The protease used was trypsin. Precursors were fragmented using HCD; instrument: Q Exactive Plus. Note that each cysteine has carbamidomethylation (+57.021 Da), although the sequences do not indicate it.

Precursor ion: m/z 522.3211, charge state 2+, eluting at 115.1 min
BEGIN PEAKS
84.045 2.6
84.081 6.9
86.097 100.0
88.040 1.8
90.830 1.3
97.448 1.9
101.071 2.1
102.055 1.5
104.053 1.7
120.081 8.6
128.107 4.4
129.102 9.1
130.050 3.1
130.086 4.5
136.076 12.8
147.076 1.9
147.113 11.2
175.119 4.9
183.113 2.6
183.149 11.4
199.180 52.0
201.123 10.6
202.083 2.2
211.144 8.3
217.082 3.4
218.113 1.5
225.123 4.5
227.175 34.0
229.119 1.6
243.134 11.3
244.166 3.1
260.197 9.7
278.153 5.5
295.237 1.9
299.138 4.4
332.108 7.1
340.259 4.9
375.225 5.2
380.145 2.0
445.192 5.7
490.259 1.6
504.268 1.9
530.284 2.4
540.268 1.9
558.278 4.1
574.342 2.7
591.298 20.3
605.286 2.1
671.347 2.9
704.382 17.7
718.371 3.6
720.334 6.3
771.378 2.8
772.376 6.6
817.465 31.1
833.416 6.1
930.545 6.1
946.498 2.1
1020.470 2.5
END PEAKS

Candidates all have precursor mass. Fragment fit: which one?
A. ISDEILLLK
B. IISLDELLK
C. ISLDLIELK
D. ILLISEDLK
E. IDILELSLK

Candidate D: ILLISEDLK.

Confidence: very high
Peak assignments:
mz,ion
84.045,immonium E-18
84.081,immonium K-17
86.097,immonium L/I
88.040,immonium D
102.055,immonium E
129.102,y1-18
130.086,y1-17
147.113,y1
183.113,int(IS-18)
199.180,a2
201.123,int(IS)
217.082,int(SE)
227.175,b2
229.119,int(DL)
260.197,y2
332.108,int(SED)
340.259,b3
375.225,y3
445.192,int(ISED)
504.268,y4
591.298,y5
704.382,y6
817.465,y7
930.545,y8